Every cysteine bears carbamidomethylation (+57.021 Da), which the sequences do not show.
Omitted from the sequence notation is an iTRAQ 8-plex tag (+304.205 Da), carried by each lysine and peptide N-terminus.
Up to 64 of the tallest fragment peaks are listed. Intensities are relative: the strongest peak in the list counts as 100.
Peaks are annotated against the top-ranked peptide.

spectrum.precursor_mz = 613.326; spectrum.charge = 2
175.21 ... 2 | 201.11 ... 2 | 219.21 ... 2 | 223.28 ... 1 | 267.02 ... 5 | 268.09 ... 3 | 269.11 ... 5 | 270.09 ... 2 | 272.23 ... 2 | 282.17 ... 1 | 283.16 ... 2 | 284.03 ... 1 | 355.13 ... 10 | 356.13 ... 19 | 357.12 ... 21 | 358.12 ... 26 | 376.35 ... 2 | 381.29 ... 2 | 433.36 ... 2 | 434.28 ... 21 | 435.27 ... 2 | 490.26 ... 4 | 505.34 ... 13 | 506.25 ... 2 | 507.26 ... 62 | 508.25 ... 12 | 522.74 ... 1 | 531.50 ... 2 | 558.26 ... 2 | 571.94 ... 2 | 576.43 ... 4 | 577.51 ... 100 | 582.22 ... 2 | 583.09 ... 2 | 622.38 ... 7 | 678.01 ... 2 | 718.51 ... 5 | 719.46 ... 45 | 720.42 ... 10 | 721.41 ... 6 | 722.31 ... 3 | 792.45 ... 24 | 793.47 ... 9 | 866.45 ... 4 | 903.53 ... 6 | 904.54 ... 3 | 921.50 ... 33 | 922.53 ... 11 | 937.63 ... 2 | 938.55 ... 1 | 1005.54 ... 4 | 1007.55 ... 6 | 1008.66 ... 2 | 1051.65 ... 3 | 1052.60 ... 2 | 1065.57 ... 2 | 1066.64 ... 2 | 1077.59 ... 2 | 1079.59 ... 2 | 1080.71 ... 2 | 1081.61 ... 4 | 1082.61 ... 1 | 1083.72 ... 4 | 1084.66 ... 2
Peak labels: 434.28 [b1], 435.27 [b1 isotope], 490.26 [y4-17], 505.34 [b2], 506.25 [b2 isotope], 507.26 [y4], 508.25 [y4 isotope], 576.43 [a3], 622.38 [y5], 719.46 [b4], 720.42 [b4 isotope], 792.45 [y7], 793.47 [y7 isotope], 866.45 [b5], 937.63 [b6], 938.55 [b6 isotope], 1051.65 [b7], 1052.60 [b7 isotope]
Peptide: EAVDFANR
Certainty: confident
Not ruled out: n/a
Molecular formula: C46[13C]7H84N15[15N]O17
Share of listed intensity explained: 42%
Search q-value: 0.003
Source protein: Dystonin (Dst, A0A8I5ZQD4)
Observed mass: 1224.637 Da
Residues whose order the peaks leave open: none

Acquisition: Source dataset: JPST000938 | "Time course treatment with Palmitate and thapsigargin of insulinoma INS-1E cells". Species: Rattus rattus. Experimental condition: material: INS-1E insulinoma cells; strain: INS-1E. The peptides come from proteins digested with trypsin. Precursors were fragmented using CID; instrument: LTQ Orbitrap Velos. The fragment scans are low resolution (about ±0.5 m/z).